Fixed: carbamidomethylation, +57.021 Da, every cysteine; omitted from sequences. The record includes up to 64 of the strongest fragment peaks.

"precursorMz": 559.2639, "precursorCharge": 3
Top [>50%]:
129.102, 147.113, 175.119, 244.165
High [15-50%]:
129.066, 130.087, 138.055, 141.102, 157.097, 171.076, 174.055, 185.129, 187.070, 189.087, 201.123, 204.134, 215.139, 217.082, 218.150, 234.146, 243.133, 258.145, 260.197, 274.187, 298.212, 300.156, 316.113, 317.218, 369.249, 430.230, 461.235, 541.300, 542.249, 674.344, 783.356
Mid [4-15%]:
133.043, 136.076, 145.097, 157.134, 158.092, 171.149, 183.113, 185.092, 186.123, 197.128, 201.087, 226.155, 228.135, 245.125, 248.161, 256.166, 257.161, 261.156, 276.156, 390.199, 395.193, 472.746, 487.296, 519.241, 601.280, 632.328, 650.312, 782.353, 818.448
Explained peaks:
147.113 → y1+
276.156 → y2+
390.199 → y3+
461.235 → y4+
674.344 → y6+
258.145 → b2+
601.280 → b5+
129.102 → y1-H2O+
130.087 → y1-NH3+
185.092 → b3-H2O++
Proposed sequence: KEEVDTNGENVANEK [high, 99%]
PTMs: none
Chemical formula: C67H110N20O30
Theoretical neutral mass: 1674.7697 Da
Explained intensity: 22%
Cleavages seen: 7 of 14
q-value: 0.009
Protein: A-to-I RNA editing regulator adr-1 (adr-1, Q9U3D6)
Location: 348-362
Precursor neutral mass: 1674.770 Da
Order taken from the database: K1-E2, E3-D5, T6-E9, N10-V11

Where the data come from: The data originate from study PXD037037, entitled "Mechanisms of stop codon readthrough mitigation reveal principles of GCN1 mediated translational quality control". Organisms in this study: Caenorhabditis elegans and Homo sapiens. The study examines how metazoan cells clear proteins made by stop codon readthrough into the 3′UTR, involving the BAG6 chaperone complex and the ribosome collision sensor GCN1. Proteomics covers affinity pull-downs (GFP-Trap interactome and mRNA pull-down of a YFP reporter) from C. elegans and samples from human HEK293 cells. The sample was digested using trypsin. These are HCD spectra acquired on Q Exactive HF.